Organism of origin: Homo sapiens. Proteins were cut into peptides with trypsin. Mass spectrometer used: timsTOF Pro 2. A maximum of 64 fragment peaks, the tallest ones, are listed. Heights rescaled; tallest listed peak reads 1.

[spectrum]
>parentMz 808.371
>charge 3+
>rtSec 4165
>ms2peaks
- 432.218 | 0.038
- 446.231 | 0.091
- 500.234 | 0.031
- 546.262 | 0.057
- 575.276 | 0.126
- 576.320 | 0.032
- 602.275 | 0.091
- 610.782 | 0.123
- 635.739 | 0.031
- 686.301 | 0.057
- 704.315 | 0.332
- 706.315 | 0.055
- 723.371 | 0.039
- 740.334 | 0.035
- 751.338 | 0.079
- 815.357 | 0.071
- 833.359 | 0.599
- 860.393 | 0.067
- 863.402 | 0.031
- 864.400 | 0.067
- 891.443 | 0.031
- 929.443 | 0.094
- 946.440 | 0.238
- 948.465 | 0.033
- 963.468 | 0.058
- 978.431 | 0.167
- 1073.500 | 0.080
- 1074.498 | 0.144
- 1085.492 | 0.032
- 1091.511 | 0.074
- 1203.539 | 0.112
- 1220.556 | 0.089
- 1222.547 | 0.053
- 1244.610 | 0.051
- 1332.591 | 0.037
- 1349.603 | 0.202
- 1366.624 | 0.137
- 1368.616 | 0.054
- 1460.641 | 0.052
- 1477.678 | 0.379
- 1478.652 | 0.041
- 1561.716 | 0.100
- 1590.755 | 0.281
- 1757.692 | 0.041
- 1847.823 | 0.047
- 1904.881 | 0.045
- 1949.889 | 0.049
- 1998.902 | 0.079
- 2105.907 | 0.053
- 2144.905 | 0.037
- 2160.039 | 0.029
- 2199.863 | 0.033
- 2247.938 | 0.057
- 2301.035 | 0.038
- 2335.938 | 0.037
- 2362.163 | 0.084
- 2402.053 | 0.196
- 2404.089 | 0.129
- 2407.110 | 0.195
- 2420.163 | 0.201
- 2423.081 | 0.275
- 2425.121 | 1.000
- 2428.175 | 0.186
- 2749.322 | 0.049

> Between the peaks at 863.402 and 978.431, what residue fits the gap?
Observed difference: 115.029. Matching residue: aspartate (D). Residue mass: 115.027.

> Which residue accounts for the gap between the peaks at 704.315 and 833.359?
Between the peaks lies a gap of 129.044, matching glutamate (E), for which the residue mass is 129.043.

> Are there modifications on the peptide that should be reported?
Reportable modification: yes; oxidation on M2 and oxidation on M6.

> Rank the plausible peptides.
KM[+15.9949]AQQM[+15.9949]LDLEEQLEEEEAAR
Estimated confidence: 99%
Competing matches: none in contention

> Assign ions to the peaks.
| m/z | ion |
|---|---|
| 833.359 | y7 |
| 704.315 | y6 |
| 1590.755 | b13 |
| 2423.081 | p |
| 946.440 | y8 |
| 1349.603 | b11 |
| 978.431 | b8 |
| 1074.498 | y9 |
| 575.276 | y5 |
| 610.782 | b10^2 |
| 1203.539 | y10 |
| 446.231 | y4 |
| 602.275 | y10^2 |
| 1220.556 | b10 |
| 1073.500 | b9-18 |
| 1091.511 | b9 |
| 815.357 | y7-18 |
| 860.393 | b14^2 |
| 686.301 | y6-18 |
| 546.262 | b9^2 |
| 1460.641 | b12-17 |
| 1332.591 | y11 |
| 500.234 | LEEQ internal |
| 863.402 | b7 |